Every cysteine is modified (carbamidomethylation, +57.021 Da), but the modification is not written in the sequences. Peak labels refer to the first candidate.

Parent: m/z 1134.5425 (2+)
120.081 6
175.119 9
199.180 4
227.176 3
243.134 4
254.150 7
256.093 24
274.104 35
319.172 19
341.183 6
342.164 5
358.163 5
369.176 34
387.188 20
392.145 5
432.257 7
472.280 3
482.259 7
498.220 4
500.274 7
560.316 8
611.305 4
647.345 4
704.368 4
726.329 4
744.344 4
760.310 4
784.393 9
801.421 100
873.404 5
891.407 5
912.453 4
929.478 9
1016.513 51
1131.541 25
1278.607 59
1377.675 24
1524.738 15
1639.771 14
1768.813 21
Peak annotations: 801.421 = y9 | 1278.607 = y13 | 1016.513 = y11 | 274.104 = b3 | 369.176 = b4-H2O | 1131.541 = y12 | 256.093 = b3-H2O | 1377.675 = y14 | 1768.813 = y17 | 387.188 = b4 | 319.172 = y3 | 1524.738 = y15 | 1639.771 = y16 | 175.119 = y1 | 784.393 = y9-NH3 | 929.478 = y10 | 560.316 = y6 | 500.274 = b5 | 432.257 = y4 | 482.259 = b5-H2O | 120.081 = F immonium | 873.404 = b8-H2O | 358.163 = internal IED | 392.145 = internal EDF | 891.407 = b8 | 243.134 = internal IE | 611.305 = b6-H2O | 744.344 = b7 | 199.180 = internal LI-CO | 704.368 = y8 | 647.345 = y7 | 912.453 = y10-NH3 | 726.329 = b7-H2O | 227.176 = internal LI | 472.280 = a5
Possible identities:
#1 DGTLIEDFVFDSQPGSGAIGSR [99%]
Mods: none
Mass error: -0.1 ppm
Matched intensity: 96%
Backbone bonds with an ion: 17 of 21
Precursor neutral mass: 2267.070 Da

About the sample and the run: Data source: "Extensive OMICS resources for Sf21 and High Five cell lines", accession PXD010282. The study covers Spodoptera frugiperda and Trichoplusia ni. Sample details: strain: Sf21; material: cells; extract: tryptic peptides, high pH reversed-phase prefractionated; method: MaxQuant Andromeda peak list, HCD FTMS. Proteolysis: trypsin. Multiply charged fragments may be listed at their singly charged m/z, since the data were charge-deconvoluted.